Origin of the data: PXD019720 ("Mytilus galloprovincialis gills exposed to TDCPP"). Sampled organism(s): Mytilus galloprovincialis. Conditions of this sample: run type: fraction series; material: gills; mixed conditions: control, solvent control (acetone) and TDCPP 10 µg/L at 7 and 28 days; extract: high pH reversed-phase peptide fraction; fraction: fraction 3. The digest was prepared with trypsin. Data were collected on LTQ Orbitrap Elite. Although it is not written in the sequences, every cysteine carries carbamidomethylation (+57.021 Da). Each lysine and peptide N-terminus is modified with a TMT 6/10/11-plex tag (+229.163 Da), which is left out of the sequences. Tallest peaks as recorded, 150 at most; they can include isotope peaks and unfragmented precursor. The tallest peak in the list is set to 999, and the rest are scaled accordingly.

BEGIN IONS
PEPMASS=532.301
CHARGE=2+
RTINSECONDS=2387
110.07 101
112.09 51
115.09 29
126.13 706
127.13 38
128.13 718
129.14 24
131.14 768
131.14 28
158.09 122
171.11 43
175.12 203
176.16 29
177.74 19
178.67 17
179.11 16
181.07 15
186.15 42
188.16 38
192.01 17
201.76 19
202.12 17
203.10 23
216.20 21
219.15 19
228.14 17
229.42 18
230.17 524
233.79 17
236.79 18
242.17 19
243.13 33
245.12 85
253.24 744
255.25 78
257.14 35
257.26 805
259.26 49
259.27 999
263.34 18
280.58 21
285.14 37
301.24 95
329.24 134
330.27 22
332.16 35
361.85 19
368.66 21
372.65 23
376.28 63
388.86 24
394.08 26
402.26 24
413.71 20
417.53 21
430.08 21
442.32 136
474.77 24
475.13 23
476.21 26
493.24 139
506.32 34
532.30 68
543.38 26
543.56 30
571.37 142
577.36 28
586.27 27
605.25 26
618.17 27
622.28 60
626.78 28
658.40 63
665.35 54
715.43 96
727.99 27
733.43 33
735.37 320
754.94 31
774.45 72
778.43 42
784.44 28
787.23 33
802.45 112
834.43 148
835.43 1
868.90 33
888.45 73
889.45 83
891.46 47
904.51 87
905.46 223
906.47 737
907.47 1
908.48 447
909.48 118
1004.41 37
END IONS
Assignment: VIESGSSR
P(correct): 99%
Molecular formula: C41[13C]4H79N12[15N]O16
Backbone bonds with an ion: 7 of 7
Protein: Uncharacterized protein (MGAL_10B054671, A0A8B6E647)
Residues: 1926-1933
Assigned peaks: Imm-R-NH3 at 112.09; reporter ion at 126.13; reporter ion at 127.13; reporter ion at 128.13; reporter ion at 129.14; reporter ion at 131.14; reporter ion at 131.14; y1-NH3 at 158.09; y1 at 175.12; whole tag at 230.17; y2-NH3 at 245.12; a1 at 301.24; b1 at 329.24; y3-NH3 at 332.16; b2 at 442.32; y5-NH3 at 476.21; y5 at 493.24; precursor^2 at 532.30; a3 at 543.38; b3 at 571.37; y6-NH3 at 605.25; y6 at 622.28; b4 at 658.40; b5 at 715.43; y7 at 735.37; a6 at 774.45; b6-H2O at 784.44; b6 at 802.45